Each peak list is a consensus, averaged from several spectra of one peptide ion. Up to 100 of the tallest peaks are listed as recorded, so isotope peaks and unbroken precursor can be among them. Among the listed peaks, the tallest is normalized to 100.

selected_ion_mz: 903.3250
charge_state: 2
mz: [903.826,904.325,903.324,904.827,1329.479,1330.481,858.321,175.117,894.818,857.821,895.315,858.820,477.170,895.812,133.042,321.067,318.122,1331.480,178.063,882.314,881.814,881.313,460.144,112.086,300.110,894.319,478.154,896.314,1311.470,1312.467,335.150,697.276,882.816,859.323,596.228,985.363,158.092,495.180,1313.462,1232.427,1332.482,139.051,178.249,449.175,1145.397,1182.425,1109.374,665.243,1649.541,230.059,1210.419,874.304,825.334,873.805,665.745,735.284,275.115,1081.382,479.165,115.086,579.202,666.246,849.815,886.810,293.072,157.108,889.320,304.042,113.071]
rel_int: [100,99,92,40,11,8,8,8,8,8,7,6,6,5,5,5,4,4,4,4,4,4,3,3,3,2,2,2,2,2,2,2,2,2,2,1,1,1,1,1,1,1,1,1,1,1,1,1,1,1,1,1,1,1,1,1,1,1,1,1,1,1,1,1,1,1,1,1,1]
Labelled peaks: y1 175.117 | y2 335.150 | y3 495.180 | y4 596.228 | y5 697.276 | y6 825.334 | y7 985.363 | y8 1145.397 | y9 1232.427 | y10 1329.479 | y10++ 665.243 | b2 321.067 | b3 477.170 | b8 1109.374 | b9 1210.419 | b10 1311.470 | y1-H2O 157.108 | y1-NH3 158.092 | y2-NH3 318.122 | y3-NH3 478.154 | y4-NH3 579.202 | b3-NH3 460.144 | a1 133.042 | a2 293.072 | a3 449.175 | a8 1081.382 | a9 1182.425 | precursor-H2O++ 894.319 | precursor-NH3++ 894.818 | precursor++ 903.324 | imm. R-NH3 112.086 | y3-NH3 13C 479.165 | y10++ 13C 665.745 | y10++ 13C2 666.246 | precursor-NH3++ 13C 895.315 | precursor-NH3++ 13C2 895.812 | precursor-NH3++ 13C3 896.314 | precursor++ 13C 903.826 | precursor++ 13C2 904.325 | precursor++ 13C3 904.827 | b10 13C 1312.467 | b10 13C2 1313.462 | y10 13C 1330.481 | y10 13C2 1331.480 | y10 13C3 1332.482
Interpretation: C[Carbamidomethyl]C[Carbamidomethyl]RPSC[Carbamidomethyl]C[Carbamidomethyl]QTTC[Carbamidomethyl]C[Carbamidomethyl]R 99%
Modifications: carbamidomethylation on C1, carbamidomethylation on C2, carbamidomethylation on C6, carbamidomethylation on C7, carbamidomethylation on C11 and carbamidomethylation on C12
Chemical formula: C63H108N26O24S6
Theoretical neutral mass: 1804.6354 Da

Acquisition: Source organism: Homo sapiens. Peptide fragmentation: HCD.